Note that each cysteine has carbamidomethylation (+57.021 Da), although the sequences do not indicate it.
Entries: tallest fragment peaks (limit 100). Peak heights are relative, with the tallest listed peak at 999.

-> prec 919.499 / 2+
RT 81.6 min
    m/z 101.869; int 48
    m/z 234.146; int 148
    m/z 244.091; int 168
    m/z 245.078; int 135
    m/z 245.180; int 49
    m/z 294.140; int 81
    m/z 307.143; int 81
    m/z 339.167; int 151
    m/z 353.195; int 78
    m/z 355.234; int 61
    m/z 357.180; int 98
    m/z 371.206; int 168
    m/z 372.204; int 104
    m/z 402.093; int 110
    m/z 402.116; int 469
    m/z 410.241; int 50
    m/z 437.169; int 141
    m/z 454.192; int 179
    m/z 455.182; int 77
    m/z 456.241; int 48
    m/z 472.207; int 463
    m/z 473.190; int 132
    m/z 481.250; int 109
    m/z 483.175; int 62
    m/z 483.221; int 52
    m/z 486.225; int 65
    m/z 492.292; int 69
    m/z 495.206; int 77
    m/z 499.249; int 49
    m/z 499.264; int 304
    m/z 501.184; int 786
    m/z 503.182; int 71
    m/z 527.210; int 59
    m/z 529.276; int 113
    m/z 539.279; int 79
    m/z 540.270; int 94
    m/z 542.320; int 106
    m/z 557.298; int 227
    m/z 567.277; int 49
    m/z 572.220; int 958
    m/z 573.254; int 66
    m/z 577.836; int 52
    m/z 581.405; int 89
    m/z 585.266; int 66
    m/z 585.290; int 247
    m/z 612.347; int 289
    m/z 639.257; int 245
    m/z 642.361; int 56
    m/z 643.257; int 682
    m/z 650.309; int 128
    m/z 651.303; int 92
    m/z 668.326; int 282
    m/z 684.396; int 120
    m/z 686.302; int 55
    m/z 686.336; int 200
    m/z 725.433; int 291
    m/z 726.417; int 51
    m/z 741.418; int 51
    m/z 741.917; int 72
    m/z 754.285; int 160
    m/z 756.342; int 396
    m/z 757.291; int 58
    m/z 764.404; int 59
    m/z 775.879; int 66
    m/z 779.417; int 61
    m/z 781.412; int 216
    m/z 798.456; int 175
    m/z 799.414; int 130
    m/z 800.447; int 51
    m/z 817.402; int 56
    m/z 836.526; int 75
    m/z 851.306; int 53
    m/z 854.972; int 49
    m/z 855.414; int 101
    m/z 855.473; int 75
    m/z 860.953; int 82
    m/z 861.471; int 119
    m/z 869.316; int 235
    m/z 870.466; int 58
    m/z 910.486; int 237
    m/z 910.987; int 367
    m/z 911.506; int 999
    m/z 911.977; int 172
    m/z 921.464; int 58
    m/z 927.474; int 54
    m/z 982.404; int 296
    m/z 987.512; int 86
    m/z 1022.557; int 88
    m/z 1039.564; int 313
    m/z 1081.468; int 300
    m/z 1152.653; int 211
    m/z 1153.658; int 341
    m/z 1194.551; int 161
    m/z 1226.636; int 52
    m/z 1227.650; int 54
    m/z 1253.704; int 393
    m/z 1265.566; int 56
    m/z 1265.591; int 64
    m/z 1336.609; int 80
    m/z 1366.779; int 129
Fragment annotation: 234.146 (y2), 371.206 (y3), 499.264 (y4), 612.347 (y5), 725.433 (y6), 911.506 (y7), 1039.564 (y8), 1152.653 (y9), 1253.704 (y10), 1366.779 (y11), 741.418 (y12++), 854.972 (y14++), 244.091 (b2), 357.180 (b3), 472.207 (b4), 585.290 (b5), 686.336 (b6), 799.414 (b7), 927.474 (b8), 1226.636 (b10), 353.195 (y3-H2O), 481.250 (y4-H2O), 1022.557 (y8-NH3), 339.167 (b3-H2O), 454.192 (b4-H2O), 455.182 (b4-NH3), 567.277 (b5-H2O), 668.326 (b6-H2O), 781.412 (b7-H2O), 557.298 (a5), 910.486 (p-H2O++), 910.987 (p-NH3++), 355.234 (internal LIQ), 492.292 (internal LIQH), 529.276 (internal TLQW), 741.917 (y12++ iso1), 855.473 (y14++ iso1)
Potential peptides:
  ENIDITLQWLIQHSK (0.99)
Modifications: none | Elemental formula: C83H132N22O25 | Theoretical neutral mass: 1836.9734 Da | Matched intensity: 44% | Bond coverage: 13 of 14 | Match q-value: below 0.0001 | Neutral mass: 1836.983 Da | Residues the ladder does not order: S14-K15

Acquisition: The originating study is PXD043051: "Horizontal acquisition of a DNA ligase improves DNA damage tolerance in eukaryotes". Sample origin: Adineta vaga. Recorded for this sample: material: whole animal soluble protein extract. The peptides result from digestion with trypsin. Which instrument? timsTOF Pro.